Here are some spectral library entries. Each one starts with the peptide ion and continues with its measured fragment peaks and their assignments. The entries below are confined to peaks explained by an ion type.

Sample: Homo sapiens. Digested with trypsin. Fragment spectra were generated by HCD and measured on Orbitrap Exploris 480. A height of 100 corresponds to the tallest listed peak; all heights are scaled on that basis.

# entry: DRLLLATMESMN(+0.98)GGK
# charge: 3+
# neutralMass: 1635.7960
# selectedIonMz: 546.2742
#m/z | Abundance | Annotation
129.102 | 100 | y1-H2O
130.086 | 22 | y1-NH3
147.113 | 36 | y1
187.108 | 46 | y2-NH3
261.156 | 33 | y3
376.184 | 43 | y4
498.306 | 34 | b4
507.223 | 23 | y5
594.259 | 43 | y6
611.390 | 39 | b5
682.423 | 51 | b6
723.303 | 28 | y7
783.471 | 28 | b7
How sure: almost certain, 98%